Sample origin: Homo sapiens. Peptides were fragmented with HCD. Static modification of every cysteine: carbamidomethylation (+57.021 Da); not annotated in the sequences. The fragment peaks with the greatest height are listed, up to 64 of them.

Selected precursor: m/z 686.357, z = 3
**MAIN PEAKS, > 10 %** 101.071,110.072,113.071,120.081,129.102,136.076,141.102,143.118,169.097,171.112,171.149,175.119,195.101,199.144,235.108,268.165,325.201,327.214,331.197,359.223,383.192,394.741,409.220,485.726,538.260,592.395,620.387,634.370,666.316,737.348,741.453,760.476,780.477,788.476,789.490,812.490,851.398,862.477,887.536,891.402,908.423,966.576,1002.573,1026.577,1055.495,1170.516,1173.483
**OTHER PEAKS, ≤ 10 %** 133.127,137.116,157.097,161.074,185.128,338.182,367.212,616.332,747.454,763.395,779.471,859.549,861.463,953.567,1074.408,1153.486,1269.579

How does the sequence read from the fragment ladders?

Precursor record: m/z 686.357 | charge 3+ | neutral mass 2056.049 Da.

y ions read from the C-terminal end; the starting point is water plus a proton (19.018):
y1 175.119: +156.101 = R
y2 338.182: +163.063 = Y
y3 409.220: +71.038 = A
y4 538.260: +129.040 = E
y5 666.316: +128.056 = Q
y6 737.348: +71.032 = A
y7 851.398: +114.050 = N
y8 908.423: +57.025 = G
y9 1055.495: +147.072 = F
y10 1170.516: +115.021 = D
y11 1269.579: +99.063 = V
Gap from the last y ion to MH+: 787.48 = an unresolved gap

Starting from a proton (1.007), the b series reads from the N-terminus:
b2 171.112: +170.105 = possibly A + V, or G + L/I
b3 327.214: +156.102 = R
b 620.387: +293.173 = possibly H + R
b 788.476: +168.089 = possibly A + P
b 887.536: +99.060 = V
b 1002.573: +115.037 = D

Together the steps give (170.105 Da)R(293.173 Da)(168.089 Da)VDFGNAQEAYR, with each open stretch written as its mass.

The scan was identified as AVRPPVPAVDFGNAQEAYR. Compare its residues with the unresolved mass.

170.105 Da is AV, whose residues add up to 170.106.
293.173 Da is PPV, whose residues add up to 293.174.
168.089 Da is PA, whose residues add up to 168.090.
The whole peptide comes to 2056.049 Da, against 2056.049 measured.

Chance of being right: 99%
Peak labels: 101.071 imm. Q, 120.081 imm. F, 136.076 imm. Y, 141.102 int PA-28, 143.118 a2, 169.097 int PA, 171.112 b2, 175.119 y1, 235.108 int AY, 268.165 int VPA, 327.214 b3, 338.182 y2, 359.223 b7(2+), 383.192 int PAVD, 394.741 b8(2+), 409.220 y3, 538.260 y4, 592.395 a6, 620.387 b6, 666.316 y5, 737.348 y6, 760.476 a8, 788.476 b8, 851.398 y7, 859.549 a9, 887.536 b9, 891.402 y8-17, 908.423 y8, 1002.573 b10, 1055.495 y9, 1153.486 y10-17, 1170.516 y10, 1269.579 y11